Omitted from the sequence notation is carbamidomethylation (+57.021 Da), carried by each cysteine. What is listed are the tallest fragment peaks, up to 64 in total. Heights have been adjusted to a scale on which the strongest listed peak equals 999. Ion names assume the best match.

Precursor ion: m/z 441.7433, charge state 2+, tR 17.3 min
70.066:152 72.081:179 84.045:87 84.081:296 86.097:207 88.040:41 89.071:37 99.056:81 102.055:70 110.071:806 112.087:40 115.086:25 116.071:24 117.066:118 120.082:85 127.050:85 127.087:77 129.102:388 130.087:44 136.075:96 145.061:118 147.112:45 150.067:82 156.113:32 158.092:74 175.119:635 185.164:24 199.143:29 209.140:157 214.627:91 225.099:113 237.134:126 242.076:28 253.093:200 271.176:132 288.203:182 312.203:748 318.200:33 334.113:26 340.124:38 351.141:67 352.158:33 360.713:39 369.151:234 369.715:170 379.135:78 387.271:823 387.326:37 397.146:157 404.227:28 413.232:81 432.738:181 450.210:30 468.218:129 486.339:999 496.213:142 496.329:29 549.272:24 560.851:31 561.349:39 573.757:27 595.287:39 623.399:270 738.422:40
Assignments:
y1 +R: 175.119
y2 +L: 288.203
y3 +V: 387.271
y4 +V: 486.339
y5 +H: 623.399
y5 2+: 312.203
y6 +D: 738.422
y6 2+: 369.715
y7 2+ +S: 413.232
b2 +GS: 145.061
b4 +DH: 397.146
b5 +V: 496.213
b6 +V: 595.287
y1-NH3: 158.092
y2-NH3: 271.176
y6-H2O 2+: 360.713
y7-H2O 2+: 404.227
b2-H2O: 127.050
b3-H2O: 242.076
b4-H2O: 379.135
a2: 117.066
a4: 369.151
a5: 468.218
prec-H2O 2+: 432.738
int(VV): 199.143
int(HV-CO): 209.140
int(DH-CO): 225.099
int(HV): 237.134
int(DH): 253.093
int(SDH): 340.124
int(DHV): 352.158
imm V: 72.081
imm L/I: 86.097
imm D: 88.040
imm H: 110.071
imm R-NH3: 112.087
ID: GSDHVVLR, probability 0.99
PTMs: none | Monoisotopic mass: 881.4719 Da | Precursor mass error: +0.2 ppm | Backbone bonds with an ion: 7 of 7 | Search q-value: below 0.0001 | Measured neutral mass: 881.472 Da | Residues whose order the peaks leave open: none

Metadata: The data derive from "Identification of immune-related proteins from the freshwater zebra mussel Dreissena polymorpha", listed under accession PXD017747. The sample originates from Dreissena polymorpha. For digestion, trypsin was used. Note that the instrument was Q Exactive HF.